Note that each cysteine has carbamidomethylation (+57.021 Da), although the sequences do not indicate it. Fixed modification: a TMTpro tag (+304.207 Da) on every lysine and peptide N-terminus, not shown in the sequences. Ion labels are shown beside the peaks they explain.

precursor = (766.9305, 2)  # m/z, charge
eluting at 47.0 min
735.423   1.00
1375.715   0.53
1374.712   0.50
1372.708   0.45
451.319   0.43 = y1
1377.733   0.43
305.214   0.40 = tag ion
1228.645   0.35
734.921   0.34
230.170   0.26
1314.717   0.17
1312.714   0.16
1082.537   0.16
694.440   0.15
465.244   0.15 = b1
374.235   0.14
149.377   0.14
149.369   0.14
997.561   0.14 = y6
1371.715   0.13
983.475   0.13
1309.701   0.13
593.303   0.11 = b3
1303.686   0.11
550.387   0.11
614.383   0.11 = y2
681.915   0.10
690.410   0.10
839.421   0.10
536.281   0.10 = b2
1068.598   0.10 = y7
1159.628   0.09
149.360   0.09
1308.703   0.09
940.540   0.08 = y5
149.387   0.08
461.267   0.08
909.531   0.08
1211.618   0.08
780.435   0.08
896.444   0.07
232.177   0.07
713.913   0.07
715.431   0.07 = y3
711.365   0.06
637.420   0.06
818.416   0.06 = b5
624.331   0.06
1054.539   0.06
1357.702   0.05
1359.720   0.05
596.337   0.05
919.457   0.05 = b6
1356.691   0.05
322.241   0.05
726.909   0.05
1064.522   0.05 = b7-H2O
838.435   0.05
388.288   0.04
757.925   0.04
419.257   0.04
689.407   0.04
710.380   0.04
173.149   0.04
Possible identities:
  CAGPQTYK (0.90)
Modified residues: only the fixed ones
Molecular formula: C55[13C]14H111N13[15N]4O19S
Intensity explained: 20%
Bond coverage: 6 of 7
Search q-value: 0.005
Protein match: Zinc finger RNA-binding protein (ZFR, Q96KR1)
Residues: 340-347
Organism: Homo sapiens
Specificity: one end was not made by the enzyme
Residues whose order the peaks leave open: P4-Q5

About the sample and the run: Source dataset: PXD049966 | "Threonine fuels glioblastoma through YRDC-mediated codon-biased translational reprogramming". The biological material was derived from Homo sapiens. Conditions of this sample: strain: GSC456; material: glioblastoma stem cells; health: glioblastoma; fraction: 04. Cleavage enzyme: trypsin. Peptides were fragmented with HCD and the spectra were recorded on Orbitrap Fusion Lumos.